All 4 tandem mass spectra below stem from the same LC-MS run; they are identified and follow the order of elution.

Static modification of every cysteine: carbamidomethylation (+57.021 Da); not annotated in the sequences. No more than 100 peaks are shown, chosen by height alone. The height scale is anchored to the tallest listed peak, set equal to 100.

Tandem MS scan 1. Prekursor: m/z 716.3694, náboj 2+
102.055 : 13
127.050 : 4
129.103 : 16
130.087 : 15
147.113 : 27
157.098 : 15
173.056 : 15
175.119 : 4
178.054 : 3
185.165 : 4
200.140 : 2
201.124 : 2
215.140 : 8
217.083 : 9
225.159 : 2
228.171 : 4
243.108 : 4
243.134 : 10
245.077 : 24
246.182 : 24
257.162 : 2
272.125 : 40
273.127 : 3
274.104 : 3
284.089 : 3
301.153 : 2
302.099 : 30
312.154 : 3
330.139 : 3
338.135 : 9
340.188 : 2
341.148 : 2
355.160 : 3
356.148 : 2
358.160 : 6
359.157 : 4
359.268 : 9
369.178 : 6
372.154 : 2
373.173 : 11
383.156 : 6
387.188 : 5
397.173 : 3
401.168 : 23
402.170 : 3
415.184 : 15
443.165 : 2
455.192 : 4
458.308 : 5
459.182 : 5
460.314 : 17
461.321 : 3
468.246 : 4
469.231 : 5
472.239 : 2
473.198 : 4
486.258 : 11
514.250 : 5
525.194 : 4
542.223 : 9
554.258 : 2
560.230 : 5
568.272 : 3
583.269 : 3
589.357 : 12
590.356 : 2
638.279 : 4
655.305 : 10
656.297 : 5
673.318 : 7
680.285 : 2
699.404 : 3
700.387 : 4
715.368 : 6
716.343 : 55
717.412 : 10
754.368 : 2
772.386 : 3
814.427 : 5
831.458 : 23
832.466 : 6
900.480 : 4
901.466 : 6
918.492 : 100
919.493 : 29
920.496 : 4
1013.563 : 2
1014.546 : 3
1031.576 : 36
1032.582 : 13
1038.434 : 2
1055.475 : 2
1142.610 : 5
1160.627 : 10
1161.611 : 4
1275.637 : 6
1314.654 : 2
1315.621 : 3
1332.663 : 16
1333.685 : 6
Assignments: 147.11 y1; 246.18 y2; 359.27 y3; 460.31 y4; 589.36 y5; 831.46 y7; 918.49 y8; 1031.58 y9; 1160.63 y10; 1275.64 y11; 1332.66 y12; 157.10 b2; 272.13 b3; 401.17 b4; 514.25 b5; 130.09 y1-NH3; 228.17 y2-H2O; 699.40 y6-H2O; 700.39 y6-NH3; 814.43 y7-NH3; 900.48 y8-H2O; 901.47 y8-NH3; 1013.56 y9-H2O; 1014.55 y9-NH3; 1142.61 y10-H2O; 1314.65 y12-H2O; 383.16 b4-H2O; 583.27 b6-H2O; 1055.48 b10-H2O; 129.10 a2; 373.17 a4; 486.26 a5; 173.06 internal-GD; 201.12 internal-LS; 215.14 internal-TI; 217.08 internal-DE-CO; 243.11 internal-NQ; 243.13 internal-EL; 245.08 internal-DE; 284.09 internal-GDE-H2O; 302.10 internal-GDE; 330.14 internal-SNQ; 341.15 internal-QET-H2O; 358.16 internal-DEL; 359.16 internal-QET; 372.15 internal-NQE; 415.18 internal-GDEL; 459.18 internal-SNQE; 472.24 internal-QETI; 473.20 internal-NQET; 102.06 imm. E; 273.13 b3 isotope; 402.17 b4 isotope; 461.32 y4 isotope; 590.36 y5 isotope; 832.47 y7 isotope; 919.49 y8 isotope; 920.50 y8 2nd isotope; 1032.58 y9 isotope
Candidate sequences:
#1 VGDELSNQETIVK	0.99

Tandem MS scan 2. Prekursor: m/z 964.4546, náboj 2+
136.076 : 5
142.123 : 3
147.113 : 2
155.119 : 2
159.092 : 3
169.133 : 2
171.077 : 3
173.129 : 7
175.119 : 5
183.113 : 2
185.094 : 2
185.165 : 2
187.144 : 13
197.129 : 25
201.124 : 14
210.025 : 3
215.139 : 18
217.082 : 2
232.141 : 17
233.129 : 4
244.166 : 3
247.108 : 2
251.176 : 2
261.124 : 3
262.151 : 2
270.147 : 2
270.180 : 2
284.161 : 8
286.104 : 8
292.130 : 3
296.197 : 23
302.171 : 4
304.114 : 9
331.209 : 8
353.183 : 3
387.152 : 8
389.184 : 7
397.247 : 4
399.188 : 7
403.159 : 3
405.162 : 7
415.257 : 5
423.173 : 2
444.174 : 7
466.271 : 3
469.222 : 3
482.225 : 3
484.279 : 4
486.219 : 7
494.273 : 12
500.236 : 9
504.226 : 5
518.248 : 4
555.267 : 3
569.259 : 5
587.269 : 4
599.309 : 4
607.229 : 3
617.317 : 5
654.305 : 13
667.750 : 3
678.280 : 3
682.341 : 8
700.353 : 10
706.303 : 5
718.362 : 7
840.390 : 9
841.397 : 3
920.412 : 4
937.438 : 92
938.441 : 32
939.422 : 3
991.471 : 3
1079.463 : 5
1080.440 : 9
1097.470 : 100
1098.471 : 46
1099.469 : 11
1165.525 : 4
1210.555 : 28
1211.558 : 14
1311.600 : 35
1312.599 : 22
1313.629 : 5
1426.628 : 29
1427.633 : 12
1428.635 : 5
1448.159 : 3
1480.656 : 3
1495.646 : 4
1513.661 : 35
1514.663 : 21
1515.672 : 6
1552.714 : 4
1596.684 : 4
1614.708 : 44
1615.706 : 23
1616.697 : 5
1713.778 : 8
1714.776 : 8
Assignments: 175.12 y1; 232.14 y2; 331.21 y3; 494.27 y4; 654.31 y5; 840.39 y6; 937.44 y7; 1097.47 y8; 1210.56 y9; 1311.60 y10; 1426.63 y11; 1513.66 y12; 1614.71 y13; 1713.78 y14; 215.14 b2; 415.26 b4; 617.32 b6; 718.36 b7; 991.47 b9; 920.41 y7-NH3; 1080.44 y8-NH3; 1495.65 y12-H2O; 1596.68 y13-H2O; 197.13 b2-H2O; 296.20 b3-H2O; 397.25 b4-H2O; 484.28 b5-H2O; 599.31 b6-H2O; 700.35 b7-H2O; 187.14 a2; 173.13 internal-TV-CO; 183.11 internal-TV-H2O; 201.12 internal-TV; 217.08 internal-DT; 284.16 internal-TVT-H2O; 286.10 internal-TSD-H2O; 302.17 internal-TVT; 304.11 internal-TSD; 405.16 internal-TSDT; 423.17 internal-CYV; 444.17 internal-CPW; 706.30 internal-PWCYV; 136.08 imm. Y; 159.09 imm. W; 841.40 y6 isotope; 938.44 y7 isotope; 1098.47 y8 isotope; 1099.47 y8 2nd isotope; 1211.56 y9 isotope; 1312.60 y10 isotope; 1427.63 y11 isotope; 1428.64 y11 2nd isotope; 1514.66 y12 isotope; 1515.67 y12 2nd isotope; 1615.71 y13 isotope; 1616.70 y13 2nd isotope; 1714.78 y14 isotope
Candidate sequences:
#1 ITVTSDTICPWCYVGR	0.99

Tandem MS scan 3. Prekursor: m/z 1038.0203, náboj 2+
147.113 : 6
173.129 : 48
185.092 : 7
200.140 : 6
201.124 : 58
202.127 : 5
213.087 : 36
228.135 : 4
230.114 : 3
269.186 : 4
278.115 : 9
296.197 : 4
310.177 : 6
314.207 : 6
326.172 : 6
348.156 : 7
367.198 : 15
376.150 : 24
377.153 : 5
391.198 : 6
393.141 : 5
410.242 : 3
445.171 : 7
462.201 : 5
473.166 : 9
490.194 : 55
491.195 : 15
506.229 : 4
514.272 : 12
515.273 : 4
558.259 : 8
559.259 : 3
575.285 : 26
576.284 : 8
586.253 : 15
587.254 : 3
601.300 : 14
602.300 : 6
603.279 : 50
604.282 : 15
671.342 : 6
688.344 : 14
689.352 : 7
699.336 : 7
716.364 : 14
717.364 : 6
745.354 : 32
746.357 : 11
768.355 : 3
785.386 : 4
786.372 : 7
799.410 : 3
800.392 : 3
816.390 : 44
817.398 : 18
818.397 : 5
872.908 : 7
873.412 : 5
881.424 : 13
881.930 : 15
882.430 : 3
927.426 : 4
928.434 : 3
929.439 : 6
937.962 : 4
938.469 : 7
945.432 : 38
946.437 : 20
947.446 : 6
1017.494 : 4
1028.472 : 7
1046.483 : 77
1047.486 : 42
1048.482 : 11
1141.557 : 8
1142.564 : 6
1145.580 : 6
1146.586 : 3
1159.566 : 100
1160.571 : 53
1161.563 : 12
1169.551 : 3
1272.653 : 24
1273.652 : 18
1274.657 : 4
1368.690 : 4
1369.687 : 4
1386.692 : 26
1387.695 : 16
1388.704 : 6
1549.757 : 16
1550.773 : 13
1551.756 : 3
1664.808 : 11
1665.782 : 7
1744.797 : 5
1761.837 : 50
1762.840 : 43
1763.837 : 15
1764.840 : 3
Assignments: 147.11 y1; 310.18 y2; 367.20 y3; 514.27 y4; 601.30 y5; 745.35 y7; 816.39 y8; 945.43 y9; 1046.48 y10; 1159.57 y11; 1272.65 y12; 1386.69 y13; 1549.76 y14; 1761.84 y16; 881.42 y16^2; 937.96 y17^2; 201.12 b2; 314.21 b3; 927.43 y9-H2O; 1028.47 y10-H2O; 1141.56 y11-H2O; 1368.69 y13-H2O; 1744.80 y16-NH3; 872.91 y16-NH3^2; 296.20 b3-H2O; 671.34 b6-H2O; 785.39 b7-H2O; 786.37 b7-NH3; 173.13 a2; 185.09 internal-PD-CO; 200.14 internal-NI-CO; 213.09 internal-PD; 228.14 internal-NI; 278.12 internal-YN; 326.17 internal-LPD; 376.15 internal-PDY; 391.20 internal-YNI; 393.14 internal-DYN; 490.19 internal-PDYN; 506.23 internal-DYNI; 603.28 internal-PDYNI; 716.36 internal-PDYNIL; 202.13 b2 isotope; 377.15 internal-PDY isotope; 491.20 internal-PDYN isotope; 515.27 y4 isotope; 602.30 y5 isotope; 604.28 internal-PDYNI isotope; 717.36 internal-PDYNIL isotope; 746.36 y7 isotope; 817.40 y8 isotope; 818.40 y8 2nd isotope; 873.41 y16-NH3^2 isotope; 881.93 y16^2 isotope; 882.43 y16^2 2nd isotope; 928.43 y9-H2O isotope; 938.47 y17^2 isotope; 946.44 y9 isotope; 947.45 y9 2nd isotope; 1047.49 y10 isotope; 1048.48 y10 2nd isotope; 1142.56 y11-H2O isotope; 1160.57 y11 isotope; 1273.65 y12 isotope; 1274.66 y12 2nd isotope; 1369.69 y13-H2O isotope; 1387.70 y13 isotope; 1388.70 y13 2nd isotope; 1550.77 y14 isotope; 1762.84 y16 isotope; 1763.84 y16 2nd isotope; 1764.84 y16 3rd isotope
Candidate sequences:
#1 SLLPDYNILTEAGSSFGYK	0.99

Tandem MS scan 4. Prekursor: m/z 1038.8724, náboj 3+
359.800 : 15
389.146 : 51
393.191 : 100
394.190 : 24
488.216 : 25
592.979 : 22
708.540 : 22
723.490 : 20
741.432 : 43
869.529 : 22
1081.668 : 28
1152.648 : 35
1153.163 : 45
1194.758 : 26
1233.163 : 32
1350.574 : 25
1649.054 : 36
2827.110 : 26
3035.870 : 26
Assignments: 741.43 y7; 869.53 y8; 1081.67 y10; 1194.76 y11; 1152.65 y21^2; 389.15 b3; 488.22 b4
Candidate sequences:
#1 SDWVYCPSDLENPIMLLVLKPEVVAAR	0.90

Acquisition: Taxonomy: Fusarium graminearum. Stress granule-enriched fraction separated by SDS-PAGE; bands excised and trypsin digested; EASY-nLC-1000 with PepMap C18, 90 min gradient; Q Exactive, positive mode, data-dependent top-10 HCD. For digestion, trypsin was used. Data were collected on Q Exactive.